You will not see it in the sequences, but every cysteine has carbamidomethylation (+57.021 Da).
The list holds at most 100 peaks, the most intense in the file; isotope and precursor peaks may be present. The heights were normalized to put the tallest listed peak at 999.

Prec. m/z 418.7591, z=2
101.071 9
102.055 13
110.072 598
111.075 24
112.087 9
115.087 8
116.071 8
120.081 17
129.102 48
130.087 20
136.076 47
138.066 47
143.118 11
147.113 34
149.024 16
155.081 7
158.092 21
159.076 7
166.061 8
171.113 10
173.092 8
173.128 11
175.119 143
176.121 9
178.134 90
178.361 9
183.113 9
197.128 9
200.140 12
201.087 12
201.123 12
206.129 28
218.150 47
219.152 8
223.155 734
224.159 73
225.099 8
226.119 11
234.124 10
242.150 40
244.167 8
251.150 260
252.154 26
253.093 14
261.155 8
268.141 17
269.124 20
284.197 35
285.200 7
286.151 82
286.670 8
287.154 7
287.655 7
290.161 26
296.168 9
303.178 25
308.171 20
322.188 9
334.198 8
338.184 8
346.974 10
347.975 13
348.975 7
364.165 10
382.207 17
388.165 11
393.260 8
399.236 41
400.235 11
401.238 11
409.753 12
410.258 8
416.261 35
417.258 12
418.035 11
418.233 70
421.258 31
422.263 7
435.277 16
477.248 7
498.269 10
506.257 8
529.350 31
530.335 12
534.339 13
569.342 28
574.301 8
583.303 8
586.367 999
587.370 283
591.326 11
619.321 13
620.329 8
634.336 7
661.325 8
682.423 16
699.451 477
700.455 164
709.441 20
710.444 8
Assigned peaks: 175.119: y1, 303.178: y2, 416.261: y3, 529.350: y4, 586.367: y5, 699.451: y6, 251.150: b2, 308.171: b3, 421.258: b4, 534.339: b5, 158.092: y1-NH3, 286.151: y2-NH3, 399.236: y3-NH3, 569.342: y5-NH3, 682.423: y6-NH3, 290.161: b3-H2O, 223.155: a2, 393.260: a4, 409.753: precursor-H2O(2+), 143.118: internal IG-CO, 171.113: internal IG, 242.150: internal IQ, 284.197: internal IGI, 101.071: imm Q, 110.072: imm H, 112.087: imm R-NH3, 111.075: imm H M+1, 176.121: y1 M+1, 224.159: a2 M+1, 252.154: b2 M+1, 285.200: internal IGI M+1, 287.154: y2-NH3 M+1, 400.235: y3-NH3 M+1, 410.258: precursor-H2O(2+) M+1, 422.263: b4 M+1, 587.370: y5 M+1, 700.455: y6 M+1
Rank 1: HIGIIQR (confident, 99%)
Modified residues: none
Calculated mass: 835.5028 Da
Error: +1.0 ppm
Backbone bonds with an ion: 6 of 6
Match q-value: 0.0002
Source protein: ABC transporter, ATP-binding protein (VC_0589, Q9KUD3)
Position in protein: 204-210
Species: Vibrio cholerae
Measured neutral mass: 835.504 Da
Order not shown by the fragments: none

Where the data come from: This one is from Vibrio cholerae O1 biovar El Tor str. N16961. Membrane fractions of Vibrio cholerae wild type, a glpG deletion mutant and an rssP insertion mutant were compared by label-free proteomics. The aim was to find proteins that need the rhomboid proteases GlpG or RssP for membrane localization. Recorded for this sample: strain: N16961; material: membrane fraction; fraction: gel band 10. Digested with trypsin. The instrument was Orbitrap Fusion Lumos.